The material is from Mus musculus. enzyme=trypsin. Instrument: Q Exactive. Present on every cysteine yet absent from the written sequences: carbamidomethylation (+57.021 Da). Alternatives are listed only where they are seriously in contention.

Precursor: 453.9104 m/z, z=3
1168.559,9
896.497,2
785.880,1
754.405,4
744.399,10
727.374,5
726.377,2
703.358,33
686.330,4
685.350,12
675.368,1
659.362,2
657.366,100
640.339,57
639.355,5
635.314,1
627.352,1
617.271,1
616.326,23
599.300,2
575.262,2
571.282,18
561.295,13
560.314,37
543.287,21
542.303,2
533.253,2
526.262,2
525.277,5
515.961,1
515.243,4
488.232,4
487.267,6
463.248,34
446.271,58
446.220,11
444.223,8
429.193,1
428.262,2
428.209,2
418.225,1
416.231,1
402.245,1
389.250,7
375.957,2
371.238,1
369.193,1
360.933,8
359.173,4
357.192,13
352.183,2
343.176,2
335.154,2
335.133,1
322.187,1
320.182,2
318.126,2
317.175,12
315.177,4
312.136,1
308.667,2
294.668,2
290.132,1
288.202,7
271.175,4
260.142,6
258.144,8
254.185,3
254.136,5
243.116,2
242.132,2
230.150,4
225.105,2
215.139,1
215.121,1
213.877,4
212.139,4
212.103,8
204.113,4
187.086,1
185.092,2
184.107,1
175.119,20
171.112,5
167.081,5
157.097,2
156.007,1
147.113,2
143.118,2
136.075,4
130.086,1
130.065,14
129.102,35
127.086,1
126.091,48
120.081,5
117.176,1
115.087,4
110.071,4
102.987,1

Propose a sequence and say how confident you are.
* KMWK(ac)SPNGTIR 0.99

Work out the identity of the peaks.
126.091: immonium K(ac)-NH3, 143.118: immonium K(ac), 157.097: internal SP-CO, 167.081: internal SP-H2O, 175.119: y1, 184.107: internal PN-CO, 185.092: internal SP, 212.103: internal PN, 215.139: internal TI, 230.150: internal K(ac)S-CO, 242.132: b2-H2O, 243.116: b2-NH3, 258.144: internal K(ac)S, 260.142: b2, 271.175: y2-NH3, 288.202: y2, 290.132: internal MW-CO, 308.667: b4++, 318.126: internal MW, 320.182: y6-H2O++, 343.176: b5-H2O++, 352.183: b5++, 357.192: internal WK(ac), 371.238: y3-H2O, 389.250: y3, 418.225: a3, 428.209: b3-H2O, 428.262: y4-H2O, 429.193: b3-NH3, 444.223: internal WK(ac)S, 446.220: b3, 446.271: y4, 488.232: internal MWK(ac), 542.303: y5-H2O, 543.287: y5-NH3, 560.314: y5, 575.262: internal MWK(ac)S, 599.300: b4-NH3, 616.326: b4, 639.355: y6-H2O, 640.339: y6-NH3, 657.366: y6, 675.368: a5, 685.350: b5-H2O, 686.330: b5-NH3, 703.358: b5, 727.374: y7-NH3, 744.399: y7, 896.497: y8-H2O

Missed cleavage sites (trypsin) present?
The peptide has 1, after K1.

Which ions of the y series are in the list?
y1, y2, y3, y4, y5, y6 and y7.

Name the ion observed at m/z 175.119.
That peak, m/z 175.119, is y1: the last residue (R), charge 1+.

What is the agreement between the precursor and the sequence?
The calculated value is m/z 453.9116, and the resulting error is -2.6 ppm.